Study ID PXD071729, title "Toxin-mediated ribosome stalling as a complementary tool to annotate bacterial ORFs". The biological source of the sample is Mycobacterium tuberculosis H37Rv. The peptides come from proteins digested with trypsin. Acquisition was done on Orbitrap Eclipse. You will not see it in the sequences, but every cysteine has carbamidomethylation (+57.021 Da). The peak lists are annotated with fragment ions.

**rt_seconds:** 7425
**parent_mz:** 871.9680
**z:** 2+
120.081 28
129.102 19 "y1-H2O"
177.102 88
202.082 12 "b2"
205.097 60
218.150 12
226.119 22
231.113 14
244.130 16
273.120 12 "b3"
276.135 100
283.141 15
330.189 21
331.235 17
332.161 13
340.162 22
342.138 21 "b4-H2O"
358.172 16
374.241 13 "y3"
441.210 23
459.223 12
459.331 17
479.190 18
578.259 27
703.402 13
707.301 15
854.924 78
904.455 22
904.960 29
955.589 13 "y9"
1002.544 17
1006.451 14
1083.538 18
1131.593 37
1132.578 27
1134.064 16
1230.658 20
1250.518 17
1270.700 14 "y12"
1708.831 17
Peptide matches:
#1 NSASLDEAVQALAVNLK	90%
Precursor mass error: +0.2 ppm
Share of listed intensity explained: 11%
From protein: ESX-1 secretion system protein EccCb1 (eccCb1, P9WNB1)
Location: 431-447
Protein's organism: Mycobacterium tuberculosis
Observed mass: 1741.921 Da
Order not fixed by the main ion series: N1-S2, S4-L5, D6-A8, V9-V14, N15-K17
Probably co-isolated: GFAATGGGSVVPDEHVEALDEDKLAK (3+), giving b2 205.097, y2 218.150, b3 276.135, y3 331.235, y4 459.331, y6 703.402, b11 904.455, y9 1002.544, y10 1131.593, y11 1230.658, y15 1708.831